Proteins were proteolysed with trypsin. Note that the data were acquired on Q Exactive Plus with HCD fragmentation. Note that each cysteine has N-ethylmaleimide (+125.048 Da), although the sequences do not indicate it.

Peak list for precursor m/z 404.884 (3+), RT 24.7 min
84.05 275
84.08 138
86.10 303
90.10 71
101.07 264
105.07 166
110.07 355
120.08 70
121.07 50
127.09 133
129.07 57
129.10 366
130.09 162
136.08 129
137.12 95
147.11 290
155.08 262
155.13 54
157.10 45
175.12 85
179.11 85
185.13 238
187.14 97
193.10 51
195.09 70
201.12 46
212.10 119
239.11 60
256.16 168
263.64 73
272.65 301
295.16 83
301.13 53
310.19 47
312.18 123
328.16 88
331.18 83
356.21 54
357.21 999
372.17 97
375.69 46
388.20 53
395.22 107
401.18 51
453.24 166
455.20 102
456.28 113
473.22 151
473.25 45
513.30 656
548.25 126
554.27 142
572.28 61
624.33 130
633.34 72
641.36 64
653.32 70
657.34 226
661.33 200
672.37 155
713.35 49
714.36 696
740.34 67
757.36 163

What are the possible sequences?
AYHTVQGVTAR(+10), confident, 99%

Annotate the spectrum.
y1 (185.13), y2 (256.16), y3 (357.21), y3^2 (179.11), y4 (456.28), y5 (513.30), y6 (641.36), b3 (372.17), b4 (473.22), b5 (572.28), b7 (757.36), y6-17 (624.33), y6-18^2 (312.18), b4-18 (455.20), b5-18 (554.27), b7-17 (740.34), immonium Q-17 (84.05), immonium Q (101.07), immonium H (110.07), immonium Y (136.08)

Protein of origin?
Ceramide transfer protein (cert, Q9Y128), residues 420 to 430.

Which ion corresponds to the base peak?
The peak at m/z 357.21 is y3: the last 3 residues (TAR), charge 1+.